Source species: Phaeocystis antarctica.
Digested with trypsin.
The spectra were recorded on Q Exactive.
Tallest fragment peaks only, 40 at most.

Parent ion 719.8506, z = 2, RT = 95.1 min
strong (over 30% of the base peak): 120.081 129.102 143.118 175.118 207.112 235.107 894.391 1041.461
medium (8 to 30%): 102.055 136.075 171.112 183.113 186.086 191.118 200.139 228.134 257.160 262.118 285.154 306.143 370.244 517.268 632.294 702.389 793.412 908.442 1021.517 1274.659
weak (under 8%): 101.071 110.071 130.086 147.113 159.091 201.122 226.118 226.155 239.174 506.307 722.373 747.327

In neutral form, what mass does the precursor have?
Subtract 1.00728 from the m/z and multiply the result by 2: 1437.687 Da.

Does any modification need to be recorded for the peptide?
No, none to report.

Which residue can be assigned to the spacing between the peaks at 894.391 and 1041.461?
The gap comes to 147.070. The residue that fits is phenylalanine (F), residue mass 147.068.

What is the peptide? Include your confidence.
GLGGIFFDDLNDR [99%]

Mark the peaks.
120.081 [imm. F], 143.118 [a2], 171.112 [b2], 175.118 [y1], 200.139 [a3], 228.134 [b3], 257.160 [a4], 285.154 [b4], 517.268 [y4], 632.294 [y5], 747.327 [y6], 894.391 [y7], 1041.461 [y8]
Probably mixed in: SFAFNADKPGVLDASEAIFR, 3+, precursor 719.03. Ions: 235.107 [b2], 306.143 [b3], 506.307 [y4], 793.412 [y7], 908.442 [y8]